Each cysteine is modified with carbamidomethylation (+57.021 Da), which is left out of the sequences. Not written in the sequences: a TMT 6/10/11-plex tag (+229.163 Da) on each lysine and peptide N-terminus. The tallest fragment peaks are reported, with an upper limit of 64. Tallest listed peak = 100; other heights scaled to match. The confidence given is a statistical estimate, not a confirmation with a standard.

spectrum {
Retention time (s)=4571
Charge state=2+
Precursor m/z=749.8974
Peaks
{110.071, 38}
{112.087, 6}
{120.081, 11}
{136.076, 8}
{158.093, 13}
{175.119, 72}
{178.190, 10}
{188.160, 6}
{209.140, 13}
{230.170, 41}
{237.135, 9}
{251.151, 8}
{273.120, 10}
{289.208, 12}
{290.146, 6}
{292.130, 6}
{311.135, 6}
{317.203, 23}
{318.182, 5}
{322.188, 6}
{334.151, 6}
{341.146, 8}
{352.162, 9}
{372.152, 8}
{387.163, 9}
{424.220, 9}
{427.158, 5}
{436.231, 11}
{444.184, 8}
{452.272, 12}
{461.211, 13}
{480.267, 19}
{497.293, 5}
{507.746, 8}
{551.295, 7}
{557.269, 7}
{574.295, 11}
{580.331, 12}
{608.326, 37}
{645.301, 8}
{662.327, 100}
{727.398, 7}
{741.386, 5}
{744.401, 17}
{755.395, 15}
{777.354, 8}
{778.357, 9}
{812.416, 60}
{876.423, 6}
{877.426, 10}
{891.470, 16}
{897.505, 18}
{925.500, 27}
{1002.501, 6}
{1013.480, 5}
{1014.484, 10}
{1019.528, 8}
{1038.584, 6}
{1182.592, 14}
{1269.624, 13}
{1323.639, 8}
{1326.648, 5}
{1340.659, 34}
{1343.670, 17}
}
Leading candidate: SYQFGIIGNDR - confident, 99%
Calculated monoisotopic mass: 1497.7779 Da | Precursor error: +1.6 ppm | Bond coverage: 9 of 10 | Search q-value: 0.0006 | Source protein: 182 kDa tankyrase-1-binding protein (TNKS1BP1, Q9C0C2) | Protein positions: 1121-1131 | Residues the ladder does not order: G8-N9
Explained peaks: 175.12 y1, 290.15 y2, 461.21 y4, 574.30 y5, 744.40 y7, 891.47 y8, 1019.53 y9, 1182.59 y10, 317.20 b1, 480.27 b2, 608.33 b3, 755.40 b4, 812.42 b5, 925.50 b6, 1038.58 b7, 158.09 y1-17, 273.12 y2-17, 387.16 y3-17, 444.18 y4-17, 557.27 y5-17, 1002.50 y9-17, 289.21 a1, 452.27 a2, 580.33 a3, 727.40 a4, 897.51 a6, 741.39 precursor-17(2+), 292.13 int. YQ, 318.18 int. FGI, 112.09 imm(R-17), 120.08 imm(F), 136.08 imm(Y), 230.17 cleaved tag

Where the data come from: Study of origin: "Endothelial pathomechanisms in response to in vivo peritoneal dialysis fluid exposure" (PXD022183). The material is from Homo sapiens. Proteolysis: trypsin. MS instrument: Q Exactive | fragmentation: HCD.